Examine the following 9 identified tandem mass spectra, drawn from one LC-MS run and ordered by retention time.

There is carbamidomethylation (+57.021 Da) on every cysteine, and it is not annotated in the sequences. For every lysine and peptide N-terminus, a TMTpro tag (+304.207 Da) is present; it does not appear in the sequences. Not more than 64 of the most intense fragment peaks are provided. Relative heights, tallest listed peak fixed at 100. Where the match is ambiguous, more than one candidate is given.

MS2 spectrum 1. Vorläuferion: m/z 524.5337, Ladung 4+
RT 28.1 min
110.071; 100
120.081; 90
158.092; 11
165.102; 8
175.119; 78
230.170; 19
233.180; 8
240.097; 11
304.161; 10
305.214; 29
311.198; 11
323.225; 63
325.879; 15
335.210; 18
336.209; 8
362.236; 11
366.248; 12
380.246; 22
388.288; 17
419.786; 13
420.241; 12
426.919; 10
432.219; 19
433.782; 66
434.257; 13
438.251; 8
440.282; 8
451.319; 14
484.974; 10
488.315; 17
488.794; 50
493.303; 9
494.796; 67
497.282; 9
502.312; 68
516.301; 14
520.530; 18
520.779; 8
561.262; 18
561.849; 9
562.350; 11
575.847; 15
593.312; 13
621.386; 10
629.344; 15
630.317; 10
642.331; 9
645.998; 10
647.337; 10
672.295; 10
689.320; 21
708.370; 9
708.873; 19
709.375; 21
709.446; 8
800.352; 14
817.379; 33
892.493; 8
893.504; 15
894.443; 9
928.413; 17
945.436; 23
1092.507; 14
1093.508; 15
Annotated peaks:
110.071,immonium H
120.081,immonium F
175.119,y1+
502.312,b3++
433.782,b2++
817.379,y6+
305.214,cleaved tag
945.436,y7+
689.320,y5+
432.219,y3+
335.210,b3+++
561.262,y4+
928.413,y7-NH3+
575.847,b4++
1093.508,y8+ M+1
800.352,y6-NH3+
1092.507,y8+
434.257,b1+
158.092,y1-NH3+
426.919,b5+++
672.295,y5-NH3+
304.161,y2+
493.303,b3-H2O++
Peptide call: EKHFQQQEQER
Confidence in the match: firm
Other contenders: n/a

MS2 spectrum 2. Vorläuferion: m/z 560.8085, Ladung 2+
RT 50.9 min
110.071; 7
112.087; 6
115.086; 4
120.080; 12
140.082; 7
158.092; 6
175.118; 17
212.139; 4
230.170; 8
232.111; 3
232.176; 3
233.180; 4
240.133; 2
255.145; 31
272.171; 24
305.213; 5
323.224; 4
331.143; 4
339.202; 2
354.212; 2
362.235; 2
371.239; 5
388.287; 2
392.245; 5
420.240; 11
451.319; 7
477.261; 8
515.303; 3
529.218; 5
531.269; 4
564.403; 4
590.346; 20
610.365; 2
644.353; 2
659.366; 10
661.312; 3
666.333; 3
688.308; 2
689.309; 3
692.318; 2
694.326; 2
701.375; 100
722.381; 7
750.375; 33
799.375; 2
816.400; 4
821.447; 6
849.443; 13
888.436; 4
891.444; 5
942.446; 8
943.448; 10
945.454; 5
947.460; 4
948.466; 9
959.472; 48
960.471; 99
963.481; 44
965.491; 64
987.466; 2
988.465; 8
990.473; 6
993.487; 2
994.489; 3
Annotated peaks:
701.375,y6+
750.375,b4+
255.145,y2-NH3+
272.171,y2+
590.346,b3+
175.118,y1+
849.443,b5+
420.240,b1+
477.261,b2+
722.381,a4+
821.447,a5+
112.087,immonium R-NH3
158.092,y1-NH3+
305.213,cleaved tag
371.239,y3+
392.245,a1+
331.143,internal-GLC
531.269,y4+
354.212,y3-NH3+
644.353,y5+
Peptide call: DGLCVPR
Confidence in the match: firm
Other contenders: n/a

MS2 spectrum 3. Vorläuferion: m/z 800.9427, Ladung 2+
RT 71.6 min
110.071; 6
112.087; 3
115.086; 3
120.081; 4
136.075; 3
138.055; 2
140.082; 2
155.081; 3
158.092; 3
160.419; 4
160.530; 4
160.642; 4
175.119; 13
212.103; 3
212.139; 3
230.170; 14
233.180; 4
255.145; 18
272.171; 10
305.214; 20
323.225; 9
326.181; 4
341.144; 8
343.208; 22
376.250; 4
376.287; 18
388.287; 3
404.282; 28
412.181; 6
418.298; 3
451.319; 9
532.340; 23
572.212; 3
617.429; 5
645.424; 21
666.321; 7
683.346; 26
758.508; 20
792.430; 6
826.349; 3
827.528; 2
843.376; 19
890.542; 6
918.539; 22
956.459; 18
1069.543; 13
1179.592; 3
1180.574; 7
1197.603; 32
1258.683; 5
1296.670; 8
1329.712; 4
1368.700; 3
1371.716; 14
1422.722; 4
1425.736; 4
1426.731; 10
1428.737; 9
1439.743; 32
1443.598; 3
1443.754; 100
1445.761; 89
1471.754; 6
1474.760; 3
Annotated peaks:
1197.603,y11+
404.282,b1+
683.346,y7+
532.340,b2+
343.208,y3+
918.539,b5+
645.424,b3+
305.214,cleaved tag
758.508,b4+
843.376,y8+
376.287,a1+
255.145,y2-NH3+
956.459,y9+
1069.543,y10+
175.119,y1+
272.171,y2+
341.144,internal-PGGE
1180.574,y11-NH3+
666.321,y7-NH3+
890.542,a5+
412.181,internal-PGGEA
792.430,parent-NH3++
1258.683,b9+
617.429,a3+
326.181,y3-NH3+
1329.712,b10+
826.349,y8-NH3+
212.103,internal-PGG
155.081,internal-PG
112.087,immonium R-NH3
1179.592,y11-H2O+
158.092,y1-NH3+
Peptide call: VQLLCPGGEAPR
Confidence in the match: firm
Other contenders: n/a

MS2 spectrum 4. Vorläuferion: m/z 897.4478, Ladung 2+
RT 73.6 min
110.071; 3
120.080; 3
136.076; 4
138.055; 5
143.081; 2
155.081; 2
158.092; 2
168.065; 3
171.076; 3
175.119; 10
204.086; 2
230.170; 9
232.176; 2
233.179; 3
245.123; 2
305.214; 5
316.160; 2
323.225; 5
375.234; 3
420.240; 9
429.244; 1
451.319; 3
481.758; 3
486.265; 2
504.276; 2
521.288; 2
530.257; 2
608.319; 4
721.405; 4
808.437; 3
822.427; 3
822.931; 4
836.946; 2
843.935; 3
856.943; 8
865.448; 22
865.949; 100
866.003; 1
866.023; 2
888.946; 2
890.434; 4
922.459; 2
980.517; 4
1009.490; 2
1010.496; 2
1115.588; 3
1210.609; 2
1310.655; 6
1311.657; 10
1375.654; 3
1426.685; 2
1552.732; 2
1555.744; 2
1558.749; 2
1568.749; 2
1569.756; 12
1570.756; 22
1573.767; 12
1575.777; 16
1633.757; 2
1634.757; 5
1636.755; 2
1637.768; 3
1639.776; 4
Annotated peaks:
865.448,parent-CH4SO++
175.119,y1+
1311.657,y12-CH4SO+ M+1
420.240,b1+
1310.655,y12-CH4SO+
305.214,cleaved tag
136.076,immonium Y
980.517,b7+
608.319,b3+
721.405,b4+
375.234,y3+
808.437,b5+
1010.496,y9-CH4SO+ M+1
245.123,y2-NH3+
486.265,y4-H2O+
158.092,y1-NH3+
1009.490,y9-CH4SO+
504.276,y4+
521.288,b2+
922.459,y8-CH4SO+
Peptide call: DTSISTAYM(ox)ELSR
Confidence in the match: good
Other contenders: n/a

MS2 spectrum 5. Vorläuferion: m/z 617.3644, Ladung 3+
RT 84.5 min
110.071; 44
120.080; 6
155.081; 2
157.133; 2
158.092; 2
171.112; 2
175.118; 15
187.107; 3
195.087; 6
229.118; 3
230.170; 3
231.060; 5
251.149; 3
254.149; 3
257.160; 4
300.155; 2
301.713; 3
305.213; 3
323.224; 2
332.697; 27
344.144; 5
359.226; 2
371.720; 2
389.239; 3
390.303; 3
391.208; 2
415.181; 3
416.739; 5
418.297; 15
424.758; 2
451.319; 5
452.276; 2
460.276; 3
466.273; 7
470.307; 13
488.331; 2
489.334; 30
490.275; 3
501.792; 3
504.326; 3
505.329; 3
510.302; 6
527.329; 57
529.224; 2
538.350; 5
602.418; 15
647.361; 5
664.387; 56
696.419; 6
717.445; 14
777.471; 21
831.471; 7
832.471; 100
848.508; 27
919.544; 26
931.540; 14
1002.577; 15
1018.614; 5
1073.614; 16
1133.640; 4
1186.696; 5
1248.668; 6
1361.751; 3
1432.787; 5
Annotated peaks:
832.471,b5+
527.329,y5+
664.387,y6+
110.071,immonium H
489.334,b2+
848.508,y8+
332.697,y6++
919.544,y9+
777.471,y7+
1073.614,b8+
418.297,b1+
602.418,b3+
175.118,y1+
1002.577,b7+
717.445,b4+
931.540,b6+
470.307,y4+
510.302,y5-NH3+
1248.668,y12+
195.087,internal-HG
231.060,internal-DD
344.144,internal-LDD
1018.614,y10+
1432.787,y14+
1186.696,b9+
647.361,y6-NH3+
257.160,y2-NH3+
1133.640,y11+
305.213,cleaved tag
251.149,internal-LH
229.118,internal-LD
1361.751,y13+
254.149,internal-GPV
460.276,y9++
390.303,a1+
415.181,internal-ALDD
389.239,y7++
424.758,y8++
391.208,internal-HGPV
158.092,y1-NH3+
155.081,internal-GP
171.112,internal-VA
300.155,internal-ALD
Peptide call: LALDDVAALHGPVVR
Confidence in the match: firm
Other contenders: n/a

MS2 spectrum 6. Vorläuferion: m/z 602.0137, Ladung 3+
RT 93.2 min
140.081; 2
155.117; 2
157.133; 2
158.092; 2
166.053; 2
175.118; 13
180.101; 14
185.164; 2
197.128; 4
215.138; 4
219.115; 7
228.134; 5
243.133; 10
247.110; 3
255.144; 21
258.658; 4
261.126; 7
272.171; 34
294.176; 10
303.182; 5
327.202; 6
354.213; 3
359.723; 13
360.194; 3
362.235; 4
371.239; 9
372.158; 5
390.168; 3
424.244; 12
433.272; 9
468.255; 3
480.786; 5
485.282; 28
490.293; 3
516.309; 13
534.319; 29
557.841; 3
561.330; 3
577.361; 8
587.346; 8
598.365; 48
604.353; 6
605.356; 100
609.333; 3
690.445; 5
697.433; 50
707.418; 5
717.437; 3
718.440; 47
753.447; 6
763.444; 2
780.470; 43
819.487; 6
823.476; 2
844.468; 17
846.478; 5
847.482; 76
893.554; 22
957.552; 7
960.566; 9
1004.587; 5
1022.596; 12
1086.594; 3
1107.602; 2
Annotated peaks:
605.356,b4+
847.482,b6+
697.433,y6+
598.365,y5+
718.440,b5+
780.470,y7-CH4SO+
272.171,y2+
534.319,b3+
485.282,y4+
893.554,y8-CH4SO+
255.144,y2-NH3+
844.468,y7+
516.309,b3-H2O+
175.118,y1+
1022.596,y9-CH4SO+
424.244,y11+++
243.133,internal-LE
960.566,b7+
433.272,b2+
371.239,y3+
587.346,b4-H2O+
577.361,a4+
957.552,y8+
261.126,internal-LM(ox)
219.115,internal-M(ox)V-CO
819.487,a6+
327.202,internal-VLN
372.158,internal-ELM(ox)-H2O
228.134,internal-LN
690.445,a5+
215.138,internal-LE-CO
362.235,b1+
197.128,internal-VP
468.255,y4-NH3+
1086.594,y9+
360.194,internal-LM(ox)V
247.110,internal-M(ox)V
354.213,y3-NH3+
390.168,internal-ELM(ox)
158.092,y1-NH3+
1107.602,b8+
Peptide call: GATALELM(ox)VLNVPR
Confidence in the match: firm
Other contenders: n/a

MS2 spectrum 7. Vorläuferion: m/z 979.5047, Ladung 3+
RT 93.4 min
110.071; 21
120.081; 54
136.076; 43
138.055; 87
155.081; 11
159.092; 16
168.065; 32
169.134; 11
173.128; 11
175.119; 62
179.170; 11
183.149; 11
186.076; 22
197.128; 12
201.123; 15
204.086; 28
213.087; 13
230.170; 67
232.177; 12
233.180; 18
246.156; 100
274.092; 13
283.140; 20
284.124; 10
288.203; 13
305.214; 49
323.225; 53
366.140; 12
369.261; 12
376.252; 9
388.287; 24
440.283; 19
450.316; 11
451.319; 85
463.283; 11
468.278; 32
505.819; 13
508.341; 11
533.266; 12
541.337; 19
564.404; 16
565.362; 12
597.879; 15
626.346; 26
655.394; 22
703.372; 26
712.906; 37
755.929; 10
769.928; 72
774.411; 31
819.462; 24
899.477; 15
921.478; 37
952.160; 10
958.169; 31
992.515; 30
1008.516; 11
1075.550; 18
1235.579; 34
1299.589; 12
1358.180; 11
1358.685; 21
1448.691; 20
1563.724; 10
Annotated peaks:
246.156,y2+
769.928,b8++
175.119,y1+
120.081,immonium F
305.214,cleaved tag
712.906,b7++
921.478,y9+
1235.579,y12-CH4SO+
958.169,parent-CH4SO+++
774.411,y8+
992.515,y10+
703.372,y7+
819.462,b9++
655.394,b6++
1448.691,y14-CH4SO+
541.337,b4++
1075.550,y11-CH4SO+
597.879,b5++
899.477,b10++
505.819,b3++
533.266,y5+
369.261,b1++
1299.589,y12+
1008.516,b12++
1563.724,y15-CH4SO+
Peptide call: KICALDDNVCM(ox)AFAGLTADAR
Confidence in the match: firm
Other contenders: n/a

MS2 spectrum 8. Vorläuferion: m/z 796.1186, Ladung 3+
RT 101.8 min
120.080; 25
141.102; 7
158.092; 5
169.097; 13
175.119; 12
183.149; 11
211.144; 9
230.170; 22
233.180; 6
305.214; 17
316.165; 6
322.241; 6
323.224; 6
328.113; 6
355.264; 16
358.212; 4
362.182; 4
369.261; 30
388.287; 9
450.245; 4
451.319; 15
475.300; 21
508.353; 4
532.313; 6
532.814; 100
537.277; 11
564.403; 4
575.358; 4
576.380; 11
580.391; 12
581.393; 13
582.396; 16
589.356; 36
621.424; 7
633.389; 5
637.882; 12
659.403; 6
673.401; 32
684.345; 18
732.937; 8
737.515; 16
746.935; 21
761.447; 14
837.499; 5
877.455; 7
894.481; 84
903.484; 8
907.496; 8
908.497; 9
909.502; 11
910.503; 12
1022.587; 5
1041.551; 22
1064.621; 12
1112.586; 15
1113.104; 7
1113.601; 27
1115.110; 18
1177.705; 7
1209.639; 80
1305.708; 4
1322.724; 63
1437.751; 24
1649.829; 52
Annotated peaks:
532.814,b4++
894.481,y8+
1209.639,y11+
1322.724,y12+
1649.829,y15+
589.356,b5++
673.401,b7++
369.261,b1++
120.080,immonium F
1437.751,y13+
1041.551,y9+
746.935,b8++
475.300,b3++
684.345,y6+
305.214,cleaved tag
737.515,b1+
1112.586,y10+
169.097,internal-PA
175.119,y1+
1064.621,b4+
637.882,b6++
537.277,y5+
183.149,internal-LP-CO
211.144,internal-LP
877.455,y8-NH3+
1177.705,b5+
141.102,internal-PA-CO
328.113,internal-PDD
316.165,internal-PAF
158.092,y1-NH3+
450.245,y4+
358.212,internal-FPL
1305.708,y12-NH3+
362.182,y3-NH3+
Peptide call: KPDDLPAFPLFSAFGR
Confidence in the match: firm
Other contenders: n/a

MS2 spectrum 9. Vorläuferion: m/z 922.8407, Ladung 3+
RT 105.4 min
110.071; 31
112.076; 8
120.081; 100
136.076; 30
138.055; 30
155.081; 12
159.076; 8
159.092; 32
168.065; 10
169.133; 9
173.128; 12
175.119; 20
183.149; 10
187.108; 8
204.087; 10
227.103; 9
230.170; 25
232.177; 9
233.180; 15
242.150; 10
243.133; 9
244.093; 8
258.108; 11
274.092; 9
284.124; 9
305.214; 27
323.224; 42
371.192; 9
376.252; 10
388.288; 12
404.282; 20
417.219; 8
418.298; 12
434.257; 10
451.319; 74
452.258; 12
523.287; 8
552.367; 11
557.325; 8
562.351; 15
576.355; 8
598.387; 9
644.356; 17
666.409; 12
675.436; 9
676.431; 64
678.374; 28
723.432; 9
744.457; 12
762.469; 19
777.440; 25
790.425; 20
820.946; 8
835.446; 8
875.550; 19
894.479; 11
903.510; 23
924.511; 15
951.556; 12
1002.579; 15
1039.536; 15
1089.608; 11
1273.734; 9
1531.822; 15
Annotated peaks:
120.081,immonium F
451.319,y1+
676.431,y3+
110.071,immonium H
305.214,cleaved tag
903.510,b5+
790.425,b4+
644.356,b3-NH3+
562.351,y2-NH3+
1531.822,b11+
1002.579,b6+
951.556,y5+
1089.608,b7+
434.257,b1+
1273.734,b9+
Peptide call: ELNELVSAIEEHFFQPQK
Confidence in the match: good
Other contenders: n/a

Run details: This sample is of Homo sapiens origin. The proteins were cleaved with trypsin. The peptide ions were fragmented by HCD; the mass spectrometer was Orbitrap Exploris 480.